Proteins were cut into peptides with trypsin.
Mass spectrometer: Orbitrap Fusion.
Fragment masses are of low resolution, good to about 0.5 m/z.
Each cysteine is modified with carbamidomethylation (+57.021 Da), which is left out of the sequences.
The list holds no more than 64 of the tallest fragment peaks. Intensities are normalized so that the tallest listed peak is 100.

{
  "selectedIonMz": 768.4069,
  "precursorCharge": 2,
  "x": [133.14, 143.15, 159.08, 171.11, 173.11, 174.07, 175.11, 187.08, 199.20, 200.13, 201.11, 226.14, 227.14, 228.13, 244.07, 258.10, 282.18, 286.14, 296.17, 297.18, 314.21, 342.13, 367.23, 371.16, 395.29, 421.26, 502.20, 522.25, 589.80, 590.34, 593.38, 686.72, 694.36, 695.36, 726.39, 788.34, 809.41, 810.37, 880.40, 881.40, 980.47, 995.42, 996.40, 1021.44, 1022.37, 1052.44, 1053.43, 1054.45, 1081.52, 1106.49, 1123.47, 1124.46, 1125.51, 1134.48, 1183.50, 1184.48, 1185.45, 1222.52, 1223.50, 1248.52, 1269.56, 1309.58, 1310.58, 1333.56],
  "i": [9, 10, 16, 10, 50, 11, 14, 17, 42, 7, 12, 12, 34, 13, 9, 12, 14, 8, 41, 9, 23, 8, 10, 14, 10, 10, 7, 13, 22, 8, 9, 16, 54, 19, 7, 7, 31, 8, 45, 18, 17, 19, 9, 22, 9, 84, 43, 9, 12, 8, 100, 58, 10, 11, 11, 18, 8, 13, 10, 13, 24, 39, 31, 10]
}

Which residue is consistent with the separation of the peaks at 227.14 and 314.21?
Peak-to-peak difference 87.07; matches serine (S), residue mass 87.03.

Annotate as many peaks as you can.
175.11 = y1 +R, 421.26 = y3 +FV, 522.25 = y4 +T, 593.38 = y5 +A, 694.36 = y6 +T, 809.41 = y7 +D, 880.40 = y8 +A, 995.42 = y9 +D, 1052.44 = y10 +G, 1123.47 = y11 +A, 1222.52 = y12 +V, 1309.58 = y13 +S, 227.14 = b2 +IL, 314.21 = b3 +S, 1106.49 = y11-NH3, 296.17 = b3-H2O, 395.29 = b4-H2O, 199.20 = a2, 286.14 = a3, 695.36 = y6 isotope, 810.37 = y7 isotope, 881.40 = y8 isotope, 996.40 = y9 isotope, 1053.43 = y10 isotope, 1124.46 = y11 isotope, 1223.50 = y12 isotope, 1310.58 = y13 isotope

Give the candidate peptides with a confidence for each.
ILSVAGDADTATFVR, 99%

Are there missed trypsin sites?
No site was missed.

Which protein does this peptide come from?
Asparaginase (Tery_4641, Q10VW2), residues 39 to 53.